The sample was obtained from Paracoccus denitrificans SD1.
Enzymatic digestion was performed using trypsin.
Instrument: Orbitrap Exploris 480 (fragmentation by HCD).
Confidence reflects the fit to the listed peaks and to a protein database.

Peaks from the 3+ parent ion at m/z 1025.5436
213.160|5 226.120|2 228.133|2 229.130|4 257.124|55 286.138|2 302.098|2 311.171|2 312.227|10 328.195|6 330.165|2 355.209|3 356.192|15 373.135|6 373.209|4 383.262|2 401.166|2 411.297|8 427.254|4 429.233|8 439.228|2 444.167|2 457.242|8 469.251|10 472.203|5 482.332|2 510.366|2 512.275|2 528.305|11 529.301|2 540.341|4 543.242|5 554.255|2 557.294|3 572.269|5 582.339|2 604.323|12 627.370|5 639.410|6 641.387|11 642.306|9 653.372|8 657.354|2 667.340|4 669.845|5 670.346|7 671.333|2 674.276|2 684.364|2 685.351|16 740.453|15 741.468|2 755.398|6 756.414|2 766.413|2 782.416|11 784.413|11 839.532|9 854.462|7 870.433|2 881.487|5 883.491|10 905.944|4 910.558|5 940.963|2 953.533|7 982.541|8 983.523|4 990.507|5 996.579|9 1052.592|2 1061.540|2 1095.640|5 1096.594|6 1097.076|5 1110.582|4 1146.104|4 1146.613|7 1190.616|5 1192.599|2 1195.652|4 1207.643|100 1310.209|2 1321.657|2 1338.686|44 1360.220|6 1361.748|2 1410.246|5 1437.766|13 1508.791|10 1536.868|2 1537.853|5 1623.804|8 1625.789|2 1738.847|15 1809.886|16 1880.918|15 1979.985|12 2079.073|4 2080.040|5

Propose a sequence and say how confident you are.
GAQVTDIVVLVVAADDAVMPQTVEAINHAK
Match confidence: high
Other candidates: none found

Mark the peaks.
y11 at 1207.643, b3 at 257.124, y12 at 1338.686, b7 at 685.351, y17 at 1809.886, y18 at 1880.918, b4 at 356.192, y16 at 1738.847, y13 at 1437.766, y11^2 at 604.323, y19 at 1979.985, y7 at 782.416, b8 at 784.413, b9 at 883.491, y4 at 469.251, y14 at 1508.791, internal IVV at 312.227, b10 at 996.579, internal VVLV at 411.297, y15 at 1623.804, y9 at 982.541, internal VTDI at 429.233, b5 at 457.242, y6 at 653.372, y12^2+i at 670.346, y22^2+i at 1146.613, a4 at 328.195, internal AADD at 373.135, y26^2 at 1360.220, y19^2 at 990.507, y12^2 at 669.845, b11 at 1095.640, y8 at 881.487, b6 at 572.269, y11-NH3 at 1190.616, internal IV at 213.160, a3 at 229.130, y22^2 at 1146.104, y20 at 2079.073, y23^2 at 1195.652, internal DIVV at 427.254, y10 at 1110.582, b7-H2O at 667.340, y3 at 355.209, internal QV at 228.133, y18^2 at 940.963, y12-NH3 at 1321.657, y5 at 582.339, b6-H2O at 554.255, b8-H2O at 766.413, internal ADD at 302.098, b5-H2O at 439.228, internal DDAV at 401.166, internal PQ at 226.120, internal DAV at 286.138, internal TDI at 330.165, a7 at 657.354

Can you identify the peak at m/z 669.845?
m/z 669.845 corresponds to y12^2, i.e. the last 12 residues (MPQTVEAINHAK), charge 2+.

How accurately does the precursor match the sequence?
The m/z should be 1025.5445 in theory, so the error is -0.9 ppm.

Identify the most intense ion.
Identity of m/z 1207.643: y11 - the last 11 residues (PQTVEAINHAK), charge 1+.